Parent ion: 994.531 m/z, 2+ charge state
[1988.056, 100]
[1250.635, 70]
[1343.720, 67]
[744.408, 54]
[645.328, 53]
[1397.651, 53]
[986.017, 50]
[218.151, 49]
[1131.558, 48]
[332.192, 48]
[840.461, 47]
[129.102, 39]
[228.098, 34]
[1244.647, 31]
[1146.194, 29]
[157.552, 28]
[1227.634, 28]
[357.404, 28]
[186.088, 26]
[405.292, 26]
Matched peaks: [(1988.056, "precursor"), (1343.720, "b11"), (744.408, "y7"), (645.328, "y6"), (986.017, "precursor-NH3++"), (218.151, "y2"), (1131.558, "b9"), (332.192, "y3"), (840.461, "b7"), (129.102, "y1-H2O"), (1244.647, "b10"), (1227.634, "b10-NH3"), (186.088, "int(GQ)")]
Plausible peptides:
1) QIVDRLDQYIVGQQNAK	probable, 90%
Theoretical neutral mass: 1987.0487 Da; Explained intensity: 70%; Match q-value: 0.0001; Protein's organism: Bacillus subtilis; Neutral mass: 1987.047 Da; Residues whose order the peaks leave open: Q1-D7, Q8-Y9, G12-Q14, A16-K17

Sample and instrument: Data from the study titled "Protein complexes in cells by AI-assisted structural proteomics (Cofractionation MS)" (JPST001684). The sample comes from Bacillus subtilis subsp. subtilis str. 168. Sample details: strain: 168. Proteins were digested with trypsin. Measurements were performed with Q Exactive as the instrument.